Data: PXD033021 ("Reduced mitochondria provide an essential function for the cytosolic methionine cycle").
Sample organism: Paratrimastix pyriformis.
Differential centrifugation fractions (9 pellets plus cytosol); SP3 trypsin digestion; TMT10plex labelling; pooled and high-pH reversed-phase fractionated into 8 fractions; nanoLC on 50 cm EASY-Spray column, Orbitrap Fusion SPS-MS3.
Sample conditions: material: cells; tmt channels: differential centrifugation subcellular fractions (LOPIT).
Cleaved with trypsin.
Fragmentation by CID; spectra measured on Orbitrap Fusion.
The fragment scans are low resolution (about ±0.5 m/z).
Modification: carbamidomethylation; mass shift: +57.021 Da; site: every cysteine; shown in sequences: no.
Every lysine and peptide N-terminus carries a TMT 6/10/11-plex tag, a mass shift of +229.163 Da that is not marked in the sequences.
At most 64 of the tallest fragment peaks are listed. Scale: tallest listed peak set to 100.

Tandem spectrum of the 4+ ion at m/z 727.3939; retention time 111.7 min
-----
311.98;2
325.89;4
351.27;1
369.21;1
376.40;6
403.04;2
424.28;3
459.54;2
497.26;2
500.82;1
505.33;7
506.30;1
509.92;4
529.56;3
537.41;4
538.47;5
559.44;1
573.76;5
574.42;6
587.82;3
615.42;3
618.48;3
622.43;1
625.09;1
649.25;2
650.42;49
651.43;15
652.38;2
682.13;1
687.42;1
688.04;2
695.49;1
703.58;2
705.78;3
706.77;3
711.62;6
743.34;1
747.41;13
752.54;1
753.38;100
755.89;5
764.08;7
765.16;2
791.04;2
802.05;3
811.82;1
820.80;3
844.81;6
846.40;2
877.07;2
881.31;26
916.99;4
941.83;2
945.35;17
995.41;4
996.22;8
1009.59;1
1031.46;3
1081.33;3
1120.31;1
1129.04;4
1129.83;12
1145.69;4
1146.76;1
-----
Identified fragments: 376.40 = y1 +K; 618.48 = y3 +LE; 846.40 = y5 +VE; 881.31 = y13^2; 945.35 = y15^2 +GA; 995.41 = y16^2 +T; 1129.04 = y19^2 +PGL; 753.38 = y19^3; 424.28 = b2 +GH; 537.41 = b3 +I; 650.42 = b4 +I; 325.89 = b4^2; 509.92 = b8^2; 538.47 = b9^2 +G; 747.41 = y4 or b5; 651.43 = b4+i
Rank 1: GHIIPGLTGAPAEADHMYVELEK
Conf.: 99%
Mods: only the fixed ones
Elemental formula: C125[13C]8H210N30[15N]2O38S
Theoretical neutral mass: 2905.5414 Da
Precursor error: +1.8 ppm
Backbone bonds with an ion: 10 of 22
Protein match: Long-chain primary alcohol dehydrogenase AdhA (PAPYR_3614, A0ABQ8UM26)
Taxon: Paratrimastix pyriformis
Measured neutral mass: 2905.546 Da
Peptide ends: one end was not made by the enzyme